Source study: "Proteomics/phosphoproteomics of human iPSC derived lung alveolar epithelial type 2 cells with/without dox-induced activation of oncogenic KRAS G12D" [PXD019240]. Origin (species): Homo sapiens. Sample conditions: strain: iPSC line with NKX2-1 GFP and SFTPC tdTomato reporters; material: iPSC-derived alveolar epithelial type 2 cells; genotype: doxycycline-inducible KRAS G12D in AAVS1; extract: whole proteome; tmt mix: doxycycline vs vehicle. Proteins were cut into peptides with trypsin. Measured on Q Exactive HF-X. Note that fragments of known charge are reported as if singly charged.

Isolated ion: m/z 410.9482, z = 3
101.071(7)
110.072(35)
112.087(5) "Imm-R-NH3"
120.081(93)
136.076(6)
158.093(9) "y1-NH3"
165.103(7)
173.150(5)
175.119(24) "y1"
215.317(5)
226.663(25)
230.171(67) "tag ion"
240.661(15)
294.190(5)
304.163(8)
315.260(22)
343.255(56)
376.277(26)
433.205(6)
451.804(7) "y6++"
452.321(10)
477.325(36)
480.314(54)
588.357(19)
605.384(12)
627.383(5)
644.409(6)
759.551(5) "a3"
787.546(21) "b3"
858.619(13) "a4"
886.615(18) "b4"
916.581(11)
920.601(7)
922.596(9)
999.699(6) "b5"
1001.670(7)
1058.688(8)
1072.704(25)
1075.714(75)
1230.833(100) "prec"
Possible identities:
- [+229.1629]-VTK[+229.1629]VLGR, 90%
PTMs: a TMT 6/10/11-plex tag on the N-terminus and a TMT 6/10/11-plex tag on K3
Formula: C50[13C]8H105N13[15N]2O13
Calculated monoisotopic mass: 1229.8225 Da
Intensity explained: 31%
Cleavages seen: 5 of 6
From protein: Small ribosomal subunit protein eS28 (RPS28, P62857)
Location: 14-20
Protein's organism: Homo sapiens